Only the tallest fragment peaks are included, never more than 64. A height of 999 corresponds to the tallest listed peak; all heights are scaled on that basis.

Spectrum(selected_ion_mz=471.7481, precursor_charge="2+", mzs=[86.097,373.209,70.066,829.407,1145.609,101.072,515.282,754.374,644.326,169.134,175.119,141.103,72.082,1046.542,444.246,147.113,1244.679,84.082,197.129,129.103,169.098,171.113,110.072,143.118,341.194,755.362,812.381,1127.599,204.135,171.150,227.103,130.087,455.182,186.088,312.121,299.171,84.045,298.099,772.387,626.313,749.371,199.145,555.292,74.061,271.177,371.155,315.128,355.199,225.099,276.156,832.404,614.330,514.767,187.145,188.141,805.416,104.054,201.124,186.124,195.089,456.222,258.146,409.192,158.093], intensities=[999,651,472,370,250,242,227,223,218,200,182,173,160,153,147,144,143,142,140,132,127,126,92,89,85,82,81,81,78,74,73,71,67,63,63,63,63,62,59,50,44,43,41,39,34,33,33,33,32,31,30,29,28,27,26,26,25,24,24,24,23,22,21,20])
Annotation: 86.097 [immonium L/I]; 373.209 [y3]; 70.066 [immonium P]; 829.407 [y8]; 101.072 [immonium Q]; 515.282 [y5]; 754.374 [y7-H2O]; 644.326 [y6]; 141.103 [AP-CO internal]; 444.246 [y4]; 147.113 [y1]; 84.082 [immonium K-NH3]; 129.103 [y1-H2O]; 169.098 [AP internal]; 171.113 [b2]; 143.118 [a2]; 755.362 [y7-NH3]; 812.381 [y8-NH3]; 227.103 [PE internal]; 130.087 [y1-NH3]; 186.088 [GQ internal]; 299.171 [b3]; 84.045 [immonium E-H2O]; 772.387 [y7]; 626.313 [y6-H2O]; 271.177 [a3]; 315.128 [GQE internal]; 355.199 [y3-H2O]; 276.156 [y2]; 258.146 [y5^2]; 158.093 [GQ-CO internal]
Plausible peptides:
1) LGQEAAPEK (99%)
Mods: none
Calculated mass: 941.4818 Da
Mass error: -0.2 ppm
Explained intensity: 69%
Bonds covered: 8 of 8
Observed mass: 941.482 Da

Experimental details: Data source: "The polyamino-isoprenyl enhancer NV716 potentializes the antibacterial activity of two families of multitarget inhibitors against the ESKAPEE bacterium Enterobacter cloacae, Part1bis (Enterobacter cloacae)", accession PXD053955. The sample originates from Enterobacter cloacae. The sample: strain: ATCC 23355; material: cell lysate; extract: streptavidin enrichment of click-labelled proteins. The sample was digested using trypsin. The experiment used Q Exactive Plus as its mass spectrometer. Where isotope peaks gave a fragment's charge, it was converted to its singly charged m/z.